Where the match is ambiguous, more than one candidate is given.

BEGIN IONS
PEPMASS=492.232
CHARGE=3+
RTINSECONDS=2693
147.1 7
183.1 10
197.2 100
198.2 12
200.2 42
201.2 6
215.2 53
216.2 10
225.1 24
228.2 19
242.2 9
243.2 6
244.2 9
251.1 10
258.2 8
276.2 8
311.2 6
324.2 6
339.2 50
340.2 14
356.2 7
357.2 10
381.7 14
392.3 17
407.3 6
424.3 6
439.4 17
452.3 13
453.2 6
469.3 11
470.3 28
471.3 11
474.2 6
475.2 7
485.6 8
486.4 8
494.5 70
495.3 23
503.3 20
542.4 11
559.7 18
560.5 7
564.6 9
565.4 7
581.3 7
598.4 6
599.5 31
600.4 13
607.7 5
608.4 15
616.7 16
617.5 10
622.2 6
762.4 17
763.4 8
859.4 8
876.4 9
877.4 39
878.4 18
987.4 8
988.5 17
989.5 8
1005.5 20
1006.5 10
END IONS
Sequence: EINLQDYEGHQ(deam)K
Probability: 0.95
PTMs: deamidation on Q11
Chemical formula: C63H95N17O24
Calculated mass: 1473.6736 Da
Cleavages seen: 7 of 11
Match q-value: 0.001
Precursor neutral mass: 1473.674 Da
Fragment assignments:
- 147.1: y(1)
- 276.2: y(2)
- 599.5: y(5)
- 762.4: y(6)
- 381.7: y(6)(2+)
- 877.4: y(7)
- 439.4: y(7)(2+)
- 559.7: y(9)(2+)
- 243.2: b(2)
- 357.2: b(3)
- 598.4: b(5)
- 876.4: b(7)
- 258.2: y(2)-18
- 225.1: b(2)-18
- 339.2: b(3)-18
- 215.2: a(2)
- 452.3: b(4)-18 or y(4)-18
- 470.3: y(4) or b(4)
- 494.5: b(8)-18(2+) or y(8)-18(2+)
- 503.3: y(8)(2+) or b(8)(2+)
- 988.5: y(8)-17 or b(8)-17
- 1005.5: y(8) or b(8)
- 763.4: y(6)+i
- 878.4: y(7)+i

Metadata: Recorded for this sample: material: plasma extracellular vesicles. The sample was digested using trypsin. The spectra come from Orbitrap Fusion Lumos, and fragmentation was by HCD. Fragment m/z values are accurate only to about 0.5.